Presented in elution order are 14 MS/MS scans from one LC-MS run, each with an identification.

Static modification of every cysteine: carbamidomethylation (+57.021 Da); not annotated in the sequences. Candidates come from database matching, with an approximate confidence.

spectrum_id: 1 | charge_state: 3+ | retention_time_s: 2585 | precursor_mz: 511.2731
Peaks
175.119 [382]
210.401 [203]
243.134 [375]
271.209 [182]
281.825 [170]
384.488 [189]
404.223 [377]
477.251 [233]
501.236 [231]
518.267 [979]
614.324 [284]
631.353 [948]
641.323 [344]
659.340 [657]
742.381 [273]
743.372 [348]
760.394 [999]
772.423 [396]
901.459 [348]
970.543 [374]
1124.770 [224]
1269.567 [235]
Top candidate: AKETGTALELNTQR - 0.90
Annotation: y1 175.119, internal LE 243.134, y3 404.223, y4-NH3 501.236, y4 518.267, y5-NH3 614.324, y5 631.353, b7-H2O 641.323, b7 659.340, y6-H2O 742.381, y6-NH3 743.372, y6 760.394, b8 772.423, b9 901.459

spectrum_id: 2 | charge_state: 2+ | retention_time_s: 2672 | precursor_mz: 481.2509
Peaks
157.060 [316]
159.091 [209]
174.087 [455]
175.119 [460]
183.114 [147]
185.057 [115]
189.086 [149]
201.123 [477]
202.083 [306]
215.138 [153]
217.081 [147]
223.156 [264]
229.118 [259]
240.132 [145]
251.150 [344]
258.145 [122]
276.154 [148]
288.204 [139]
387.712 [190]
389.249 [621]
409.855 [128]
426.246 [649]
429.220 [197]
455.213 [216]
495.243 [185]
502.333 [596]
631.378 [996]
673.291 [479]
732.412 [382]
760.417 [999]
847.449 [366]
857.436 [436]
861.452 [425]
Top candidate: NSEELTLR - 0.99
Annotation: a2 174.087, y1 175.119, b2-NH3 185.057, internal SE-CO 189.086, b2 202.083, internal LT 215.138, internal SE 217.081, y2 288.204, y3 389.249, y4 502.333, y5 631.378, y6 760.417, y7 847.449

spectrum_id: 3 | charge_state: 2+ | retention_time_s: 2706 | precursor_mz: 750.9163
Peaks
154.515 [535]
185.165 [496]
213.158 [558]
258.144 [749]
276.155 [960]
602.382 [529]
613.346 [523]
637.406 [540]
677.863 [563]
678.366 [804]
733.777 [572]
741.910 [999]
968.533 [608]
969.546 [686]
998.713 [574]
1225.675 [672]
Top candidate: IVVERLEEKEEK - 0.90
Annotation: a2 185.165, b2 213.158, y2-H2O 258.144, y2 276.155, b10^2 613.346, b11^2 677.863, b11^2+i 678.366, parent-H2O^2 741.910, b8 968.533, b10 1225.675

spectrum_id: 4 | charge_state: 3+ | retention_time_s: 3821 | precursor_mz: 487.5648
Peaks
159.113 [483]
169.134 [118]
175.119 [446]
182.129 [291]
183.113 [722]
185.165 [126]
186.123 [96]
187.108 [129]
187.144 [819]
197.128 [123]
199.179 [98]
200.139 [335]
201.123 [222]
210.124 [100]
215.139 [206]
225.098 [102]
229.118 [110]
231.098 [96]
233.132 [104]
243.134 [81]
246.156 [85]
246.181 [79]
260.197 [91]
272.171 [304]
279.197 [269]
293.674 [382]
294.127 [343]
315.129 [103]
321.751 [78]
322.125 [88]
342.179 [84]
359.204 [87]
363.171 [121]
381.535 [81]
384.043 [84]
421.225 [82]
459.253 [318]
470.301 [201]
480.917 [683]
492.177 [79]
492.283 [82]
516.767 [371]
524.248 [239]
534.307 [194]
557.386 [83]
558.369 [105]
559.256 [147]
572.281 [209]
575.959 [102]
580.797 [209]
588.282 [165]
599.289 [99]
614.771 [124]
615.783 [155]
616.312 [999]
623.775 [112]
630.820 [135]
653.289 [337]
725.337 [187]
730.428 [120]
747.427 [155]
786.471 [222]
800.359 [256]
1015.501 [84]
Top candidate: TLETGYAHYYSR - 0.90
Annotation: y1 175.119, a2 187.144, b2-H2O 197.128, b2 215.139, y5^2 363.171, y9^2 559.256, y4 588.282, y10-H2O^2 614.771, y10^2 623.775, y5 725.337

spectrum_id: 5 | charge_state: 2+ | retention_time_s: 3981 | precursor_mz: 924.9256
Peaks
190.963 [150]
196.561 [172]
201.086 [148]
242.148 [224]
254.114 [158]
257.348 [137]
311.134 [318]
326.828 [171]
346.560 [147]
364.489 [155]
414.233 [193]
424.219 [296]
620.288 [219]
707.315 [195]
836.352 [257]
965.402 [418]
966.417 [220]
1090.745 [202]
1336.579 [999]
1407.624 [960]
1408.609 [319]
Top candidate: EAAGLAGSNIEESTGEEGK - 0.90
Annotation: b2 201.086, internal AGL 242.148, b3-H2O 254.114, b4-H2O 311.134, b5-H2O 424.219, y6 620.288, y7 707.315, y8 836.352, y9 965.402, y13 1336.579, y14 1407.624

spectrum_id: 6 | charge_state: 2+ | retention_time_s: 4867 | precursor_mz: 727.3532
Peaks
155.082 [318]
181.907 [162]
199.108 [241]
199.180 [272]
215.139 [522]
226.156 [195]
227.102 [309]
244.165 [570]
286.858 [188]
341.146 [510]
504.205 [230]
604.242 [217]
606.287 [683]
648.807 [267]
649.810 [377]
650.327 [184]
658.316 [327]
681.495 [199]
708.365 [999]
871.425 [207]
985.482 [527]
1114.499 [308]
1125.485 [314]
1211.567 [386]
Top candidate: ELPENYPVSYSR - 0.90
Annotation: internal PE-CO 199.108, a2 215.139, internal PE 227.102, internal PEN 341.146, internal PENY 504.205, y10^2 606.287, y6 708.365, y7 871.425, y8 985.482, y9 1114.499, y10 1211.567

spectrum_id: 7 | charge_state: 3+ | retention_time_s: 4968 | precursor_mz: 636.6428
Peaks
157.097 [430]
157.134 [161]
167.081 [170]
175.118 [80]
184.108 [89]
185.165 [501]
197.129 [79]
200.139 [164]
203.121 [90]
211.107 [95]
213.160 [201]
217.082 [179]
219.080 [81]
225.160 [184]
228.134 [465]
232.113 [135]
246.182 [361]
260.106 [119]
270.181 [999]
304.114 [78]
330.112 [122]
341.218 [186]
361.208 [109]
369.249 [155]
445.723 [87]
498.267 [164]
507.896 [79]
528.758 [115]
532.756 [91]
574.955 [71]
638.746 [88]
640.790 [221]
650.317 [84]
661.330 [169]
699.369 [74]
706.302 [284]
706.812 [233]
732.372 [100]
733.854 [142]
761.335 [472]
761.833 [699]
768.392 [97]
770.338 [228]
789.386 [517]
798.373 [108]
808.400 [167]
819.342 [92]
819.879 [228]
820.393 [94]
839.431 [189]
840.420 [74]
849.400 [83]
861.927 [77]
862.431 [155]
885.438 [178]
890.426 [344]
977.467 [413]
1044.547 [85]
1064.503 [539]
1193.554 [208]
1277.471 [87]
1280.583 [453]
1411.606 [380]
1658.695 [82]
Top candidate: GVLVQMSESSTGAYHDVK - 0.99
Annotation: b2 157.097, internal VL-CO 185.165, internal VQ-CO 200.139, internal VL 213.160, internal SE 217.082, internal MS 219.080, internal VQ 228.134, internal QM-CO 232.113, y2 246.182, internal QM 260.106, b3 270.181, internal SES 304.114, internal LVQ 341.218, y3 361.208, b4 369.249, y8^2 445.723, y4 498.267, y10^2 532.756, y12^2 640.790, y5 661.330, y13^2 706.302, y6 732.372, y14-H2O^2 761.335, y14-NH3^2 761.833, y14^2 770.338, y7 789.386, y15^2 819.879, y8 890.426, y9 977.467, y10 1064.503, y11 1193.554, y12 1280.583, y13 1411.606

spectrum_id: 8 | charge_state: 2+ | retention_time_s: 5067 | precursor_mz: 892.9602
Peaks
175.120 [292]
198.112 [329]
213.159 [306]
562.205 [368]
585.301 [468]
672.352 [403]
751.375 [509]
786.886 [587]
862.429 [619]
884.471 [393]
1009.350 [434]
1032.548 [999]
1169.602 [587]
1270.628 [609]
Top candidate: VIACATHGIFSGPAVER - 0.90
Annotation: y1 175.120, b2 213.159, y11^2 585.301, y14^2 751.375, y15^2 786.886, y8 862.429, y10 1032.548, y11 1169.602

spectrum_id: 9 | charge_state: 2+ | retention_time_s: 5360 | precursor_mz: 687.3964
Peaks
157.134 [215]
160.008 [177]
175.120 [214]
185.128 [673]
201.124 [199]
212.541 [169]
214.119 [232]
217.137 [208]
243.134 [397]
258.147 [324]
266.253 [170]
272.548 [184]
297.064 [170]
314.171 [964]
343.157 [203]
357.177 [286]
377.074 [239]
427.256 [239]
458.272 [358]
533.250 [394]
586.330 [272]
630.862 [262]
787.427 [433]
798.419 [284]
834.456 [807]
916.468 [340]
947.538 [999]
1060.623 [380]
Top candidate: LAEILSETLEKK - 0.90
Annotation: a2 157.134, b2 185.128, internal LS 201.124, internal EI 243.134, internal EK 258.147, b3 314.171, b4 427.256, y10-H2O^2 586.330, y11^2 630.862, y7 834.456, y8 947.538, y9 1060.623

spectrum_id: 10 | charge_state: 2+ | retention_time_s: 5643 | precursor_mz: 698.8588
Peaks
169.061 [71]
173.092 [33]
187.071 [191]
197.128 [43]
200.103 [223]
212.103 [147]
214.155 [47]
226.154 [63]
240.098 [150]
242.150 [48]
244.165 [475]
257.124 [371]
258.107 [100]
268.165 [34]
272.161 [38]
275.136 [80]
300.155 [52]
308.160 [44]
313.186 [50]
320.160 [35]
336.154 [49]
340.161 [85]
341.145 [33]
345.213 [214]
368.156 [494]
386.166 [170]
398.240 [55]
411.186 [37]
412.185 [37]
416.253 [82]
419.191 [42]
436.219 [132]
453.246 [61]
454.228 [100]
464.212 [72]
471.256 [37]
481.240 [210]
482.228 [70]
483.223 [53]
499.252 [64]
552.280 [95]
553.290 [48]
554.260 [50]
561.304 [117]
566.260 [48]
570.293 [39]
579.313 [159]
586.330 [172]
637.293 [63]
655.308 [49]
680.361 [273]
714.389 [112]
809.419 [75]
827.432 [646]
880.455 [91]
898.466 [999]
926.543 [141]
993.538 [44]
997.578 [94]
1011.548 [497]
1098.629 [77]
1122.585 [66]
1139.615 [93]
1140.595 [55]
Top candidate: EGAQLAFTYATPK - 0.99
Annotation: b2-H2O 169.061, internal AT 173.092, b2 187.071, internal AQ 200.103, internal QL-CO 214.155, y2-H2O 226.154, b3-H2O 240.098, internal QL 242.150, y2 244.165, internal GAQ 257.124, b3 258.107, internal AQL 313.186, internal AFT 320.160, internal TYA 336.154, y3 345.213, b4-H2O 368.156, b4 386.166, y4-H2O 398.240, internal FTY 412.185, y4 416.253, a5 471.256, b5-H2O 481.240, b5-NH3 482.228, internal AFTY 483.223, b5 499.252, b6-H2O 552.280, y5-H2O 561.304, b6 570.293, y5 579.313, y6 680.361, y7-H2O 809.419, y7 827.432, y8-H2O 880.455, y8 898.466, y9-H2O 993.538, y9 1011.548, y10-NH3 1122.585, y10 1139.615

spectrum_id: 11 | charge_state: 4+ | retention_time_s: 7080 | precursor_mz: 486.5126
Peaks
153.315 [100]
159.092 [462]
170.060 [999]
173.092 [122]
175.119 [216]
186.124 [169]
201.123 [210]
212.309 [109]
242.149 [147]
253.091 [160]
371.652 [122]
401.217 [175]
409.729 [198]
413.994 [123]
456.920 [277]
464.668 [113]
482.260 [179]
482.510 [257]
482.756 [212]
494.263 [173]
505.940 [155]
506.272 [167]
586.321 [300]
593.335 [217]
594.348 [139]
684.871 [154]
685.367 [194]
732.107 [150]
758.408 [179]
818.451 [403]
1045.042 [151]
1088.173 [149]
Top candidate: WGALFHDIGKPQTFAVR - 0.90
Annotation: immonium W 159.092, y1 175.119, internal GK 186.124, internal GAL 242.149, internal HD 253.091, y7-NH3^2 401.217, y7^2 409.729, y12^3 456.920, parent-NH3^4 482.260, parent-NH3^4+i 482.510, parent-NH3^4+2i 482.756, y13^3 505.940, y13^3+i 506.272, y16^3 586.321, y5 593.335, y12^2 684.871, y12^2+i 685.367, y13^2 758.408, y7 818.451

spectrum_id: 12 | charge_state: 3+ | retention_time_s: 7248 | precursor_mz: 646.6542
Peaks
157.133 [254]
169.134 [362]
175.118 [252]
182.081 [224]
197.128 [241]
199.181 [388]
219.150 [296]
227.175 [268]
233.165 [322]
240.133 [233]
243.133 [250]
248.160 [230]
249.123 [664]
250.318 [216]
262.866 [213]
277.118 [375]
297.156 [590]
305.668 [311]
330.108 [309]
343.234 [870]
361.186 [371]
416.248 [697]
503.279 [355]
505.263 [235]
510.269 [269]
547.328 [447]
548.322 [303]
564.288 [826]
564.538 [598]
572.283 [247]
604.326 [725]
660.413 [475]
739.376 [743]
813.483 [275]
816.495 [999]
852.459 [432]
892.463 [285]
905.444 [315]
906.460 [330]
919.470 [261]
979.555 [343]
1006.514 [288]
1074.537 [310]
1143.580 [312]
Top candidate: EFLIEAM(+15.99)LENQTSPATK - 0.90
Annotation: y2 248.160, a2 249.123, b2 277.118, y4 416.248, b4 503.279, y6 604.326

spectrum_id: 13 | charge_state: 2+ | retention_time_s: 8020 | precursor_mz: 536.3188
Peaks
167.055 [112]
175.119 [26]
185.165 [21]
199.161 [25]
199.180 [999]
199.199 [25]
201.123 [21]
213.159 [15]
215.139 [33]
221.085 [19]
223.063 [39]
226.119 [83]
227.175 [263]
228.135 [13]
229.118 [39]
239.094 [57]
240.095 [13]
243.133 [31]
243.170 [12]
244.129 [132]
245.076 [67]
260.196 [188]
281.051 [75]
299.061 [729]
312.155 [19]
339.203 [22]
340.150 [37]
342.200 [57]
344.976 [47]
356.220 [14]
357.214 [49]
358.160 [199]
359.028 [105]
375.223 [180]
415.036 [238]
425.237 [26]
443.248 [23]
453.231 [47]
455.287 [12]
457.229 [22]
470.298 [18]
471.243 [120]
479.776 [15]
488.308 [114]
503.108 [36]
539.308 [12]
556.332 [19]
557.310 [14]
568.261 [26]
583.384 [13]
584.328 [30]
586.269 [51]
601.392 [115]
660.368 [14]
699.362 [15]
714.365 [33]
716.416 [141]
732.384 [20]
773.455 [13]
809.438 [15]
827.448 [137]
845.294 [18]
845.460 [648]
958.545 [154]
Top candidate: LIEDLLDKI - 0.99
Annotation: a2 199.180, internal DL-CO 201.123, internal IE-CO 215.139, b2 227.175, internal DL 229.118, internal IE 243.133, y2-NH3 243.170, internal DK 244.129, internal ED 245.076, y2 260.196, internal IED-H2O 340.150, internal DLL 342.200, b3 356.220, y3-H2O 357.214, internal IED 358.160, y3 375.223, a4 443.248, b4-H2O 453.231, internal DLLD 457.229, y4-H2O 470.298, b4 471.243, y8^2 479.776, y4 488.308, a5 556.332, y5-H2O 583.384, b5 584.328, y5 601.392, y6 716.416, y7-H2O 827.448, y7 845.460, y8 958.545

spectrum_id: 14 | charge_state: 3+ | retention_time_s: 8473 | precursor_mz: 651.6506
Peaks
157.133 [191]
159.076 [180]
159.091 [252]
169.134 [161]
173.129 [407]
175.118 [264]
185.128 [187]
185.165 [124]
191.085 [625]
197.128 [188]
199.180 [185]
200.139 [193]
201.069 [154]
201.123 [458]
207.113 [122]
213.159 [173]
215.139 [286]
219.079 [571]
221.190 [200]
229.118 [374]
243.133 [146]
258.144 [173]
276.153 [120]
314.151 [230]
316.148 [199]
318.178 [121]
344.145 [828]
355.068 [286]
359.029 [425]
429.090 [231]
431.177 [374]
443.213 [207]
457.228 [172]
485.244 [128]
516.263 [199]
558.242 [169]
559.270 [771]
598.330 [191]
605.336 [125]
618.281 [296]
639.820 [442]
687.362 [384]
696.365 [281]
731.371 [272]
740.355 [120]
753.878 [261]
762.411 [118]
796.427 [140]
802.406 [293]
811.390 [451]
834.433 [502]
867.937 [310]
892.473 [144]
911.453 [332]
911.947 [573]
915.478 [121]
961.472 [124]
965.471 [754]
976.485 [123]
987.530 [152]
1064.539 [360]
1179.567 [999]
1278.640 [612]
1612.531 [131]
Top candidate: MSLDDIVDVMFKGPEEK - 0.99
Annotation: internal SL-CO 173.129, internal IV-CO 185.165, a2 191.085, b2-H2O 201.069, internal SL 201.123, internal IV 213.159, b2 219.079, internal LD 229.118, y2-H2O 258.144, y2 276.153, b3-H2O 314.151, internal SLD 316.148, internal LDD 344.145, internal SLDD 431.177, internal DDIV 443.213, internal LDDI 457.228, y5 559.270, y11^2 639.820, y6 687.362, y12^2 696.365, y13^2 753.878, y14^2 811.390, y7 834.433, y15^2 867.937, y16^2 911.453, y16^2+i 911.947, y8 965.471, y9 1064.539, y10 1179.567, y11 1278.640

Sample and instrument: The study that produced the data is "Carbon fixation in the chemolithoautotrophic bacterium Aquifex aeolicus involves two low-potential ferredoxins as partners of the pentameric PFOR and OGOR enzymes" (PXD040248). Sample organism: Aquifex aeolicus. The sample: strain: VF5; material: cells; medium: SME mineral medium with H2/CO2 and thiosulfate; time: late exponential phase; extract: soluble fraction. The digestion used trypsin. The measurements used Q Exactive as the mass spectrometer and HCD for fragmentation.